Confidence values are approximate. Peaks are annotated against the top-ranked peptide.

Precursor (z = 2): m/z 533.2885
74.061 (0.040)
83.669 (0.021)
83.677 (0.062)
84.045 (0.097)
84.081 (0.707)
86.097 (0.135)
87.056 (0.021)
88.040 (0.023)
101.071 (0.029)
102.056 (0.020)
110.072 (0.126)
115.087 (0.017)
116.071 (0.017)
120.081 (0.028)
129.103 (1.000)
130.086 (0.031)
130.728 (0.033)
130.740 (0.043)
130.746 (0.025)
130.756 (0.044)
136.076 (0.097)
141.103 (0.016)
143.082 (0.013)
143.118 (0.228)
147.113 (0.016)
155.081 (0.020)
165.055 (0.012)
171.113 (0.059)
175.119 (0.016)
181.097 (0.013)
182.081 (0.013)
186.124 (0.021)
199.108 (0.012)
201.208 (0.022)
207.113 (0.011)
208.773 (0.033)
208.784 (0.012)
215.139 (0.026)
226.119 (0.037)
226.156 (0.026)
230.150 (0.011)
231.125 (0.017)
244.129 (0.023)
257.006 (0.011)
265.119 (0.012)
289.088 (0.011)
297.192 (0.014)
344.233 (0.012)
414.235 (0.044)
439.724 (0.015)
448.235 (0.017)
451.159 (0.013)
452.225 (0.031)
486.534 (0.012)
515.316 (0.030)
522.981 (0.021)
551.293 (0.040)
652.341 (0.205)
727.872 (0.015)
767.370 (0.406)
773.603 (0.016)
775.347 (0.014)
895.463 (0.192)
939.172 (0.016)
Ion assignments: 182.081 y1 +Y, 452.225 y3 +NR, 551.293 y4 +V, 652.341 y5 +T, 767.370 y6 +D, 895.463 y7 +K, 448.235 y7(2+), 171.113 b2 +AV, 414.235 b4 +KD, 439.724 y7-17(2+), 199.108 b4-17(2+), 143.118 a2, 74.061 T immonium, 84.081 K-17 immonium, 87.056 N immonium, 88.040 D immonium, 136.076 Y immonium
Proposed peptides:
* AVKDTVNRY (confidence 99%)
Chemical formula: C46H76N14O15
Matched intensity: 49%
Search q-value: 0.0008
From protein: Carnitine O-palmitoyltransferase 1, liver isoform (CPT1A, P50416)
Measured neutral mass: 1064.562 Da
Order not fixed by the main ion series: A1-V2, N7-R8

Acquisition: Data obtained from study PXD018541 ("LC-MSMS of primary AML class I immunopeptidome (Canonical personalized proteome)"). The origin of the sample is Homo sapiens. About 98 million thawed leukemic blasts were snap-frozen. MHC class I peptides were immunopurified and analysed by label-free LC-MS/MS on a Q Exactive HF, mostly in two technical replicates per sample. The peptides were not produced by a protease digestion step. Acquired on Q Exactive HF.